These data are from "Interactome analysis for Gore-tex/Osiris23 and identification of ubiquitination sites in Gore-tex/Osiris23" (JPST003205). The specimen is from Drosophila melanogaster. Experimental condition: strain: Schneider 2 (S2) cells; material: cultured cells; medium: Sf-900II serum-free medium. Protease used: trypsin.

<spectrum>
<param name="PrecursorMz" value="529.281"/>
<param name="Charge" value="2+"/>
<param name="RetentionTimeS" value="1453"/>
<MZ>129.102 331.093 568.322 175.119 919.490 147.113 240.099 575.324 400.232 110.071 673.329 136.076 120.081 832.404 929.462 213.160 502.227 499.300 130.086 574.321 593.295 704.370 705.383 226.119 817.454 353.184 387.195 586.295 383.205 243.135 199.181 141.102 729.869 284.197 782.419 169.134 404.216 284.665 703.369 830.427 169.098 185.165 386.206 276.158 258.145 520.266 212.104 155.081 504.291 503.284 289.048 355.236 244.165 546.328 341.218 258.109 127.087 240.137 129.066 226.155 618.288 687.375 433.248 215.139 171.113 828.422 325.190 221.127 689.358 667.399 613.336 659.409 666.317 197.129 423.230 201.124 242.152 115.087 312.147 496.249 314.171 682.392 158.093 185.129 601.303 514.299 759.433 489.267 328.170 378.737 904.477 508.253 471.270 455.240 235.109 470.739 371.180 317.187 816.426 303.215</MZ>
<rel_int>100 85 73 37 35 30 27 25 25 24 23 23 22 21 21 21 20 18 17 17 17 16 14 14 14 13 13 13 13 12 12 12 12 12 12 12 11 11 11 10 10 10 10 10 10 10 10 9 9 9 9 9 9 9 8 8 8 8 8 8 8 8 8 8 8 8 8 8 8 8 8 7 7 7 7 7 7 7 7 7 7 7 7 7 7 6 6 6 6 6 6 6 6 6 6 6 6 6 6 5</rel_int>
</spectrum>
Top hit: KTEIYFEK - 90%
Intensity explained: 21%
Bonds covered: 6 of 7
Protein's organism: Drosophila melanogaster
Precursor neutral mass: 1056.547 Da
Residues the ladder does not order: E3-I4
Ions assigned: 147.113 y1; 276.158 y2; 423.230 y3; 586.295 y4; 828.422 y6; 929.462 y7; 782.419 b6; 129.102 y1-H2O; 130.086 y1-NH3; 258.145 y2-H2O; 383.205 b6-NH3^2; 120.081 imm. F; 136.076 imm. Y